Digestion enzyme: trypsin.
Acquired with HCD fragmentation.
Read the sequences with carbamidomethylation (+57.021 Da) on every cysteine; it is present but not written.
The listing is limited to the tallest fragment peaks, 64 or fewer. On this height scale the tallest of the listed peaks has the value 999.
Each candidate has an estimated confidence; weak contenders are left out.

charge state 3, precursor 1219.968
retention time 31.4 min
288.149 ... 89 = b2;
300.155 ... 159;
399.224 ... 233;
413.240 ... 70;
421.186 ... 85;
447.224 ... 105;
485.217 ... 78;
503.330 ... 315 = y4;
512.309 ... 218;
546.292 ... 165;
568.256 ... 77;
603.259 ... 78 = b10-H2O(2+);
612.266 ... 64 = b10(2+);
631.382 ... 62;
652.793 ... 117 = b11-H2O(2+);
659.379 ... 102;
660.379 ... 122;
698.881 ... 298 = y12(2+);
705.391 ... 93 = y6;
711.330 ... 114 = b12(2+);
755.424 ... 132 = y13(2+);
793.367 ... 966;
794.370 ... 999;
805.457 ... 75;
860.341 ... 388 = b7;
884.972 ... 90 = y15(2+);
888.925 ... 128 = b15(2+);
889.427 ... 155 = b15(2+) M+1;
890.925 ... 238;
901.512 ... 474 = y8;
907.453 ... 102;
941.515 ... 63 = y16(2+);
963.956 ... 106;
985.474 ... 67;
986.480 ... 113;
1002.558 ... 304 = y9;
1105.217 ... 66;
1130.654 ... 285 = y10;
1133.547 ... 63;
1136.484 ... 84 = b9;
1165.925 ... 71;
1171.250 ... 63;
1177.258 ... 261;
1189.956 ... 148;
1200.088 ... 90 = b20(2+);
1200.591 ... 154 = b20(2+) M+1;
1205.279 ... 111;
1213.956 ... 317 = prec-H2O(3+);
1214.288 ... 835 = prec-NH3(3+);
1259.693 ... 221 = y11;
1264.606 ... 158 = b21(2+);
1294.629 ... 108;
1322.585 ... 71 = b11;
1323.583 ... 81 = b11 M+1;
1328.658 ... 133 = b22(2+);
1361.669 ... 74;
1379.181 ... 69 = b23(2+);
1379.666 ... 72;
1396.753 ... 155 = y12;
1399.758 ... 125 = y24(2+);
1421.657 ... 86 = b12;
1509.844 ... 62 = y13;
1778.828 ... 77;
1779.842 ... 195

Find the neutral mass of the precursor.
The calculation (m/z − 1.00728) × 3 returns 3656.882 Da.

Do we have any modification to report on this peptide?
No, nothing to report.

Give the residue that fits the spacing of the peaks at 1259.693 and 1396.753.
Taking the difference yields 137.060, in agreement with histidine (H), residue mass 137.059.

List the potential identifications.
RMPCAEDYLSVVLNQLCVLHEKTPVSDRVTK (confidence 0.99)

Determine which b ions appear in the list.
b2, b7, b9, b10, b11, b12, b15, b20, b21, b22 and b23.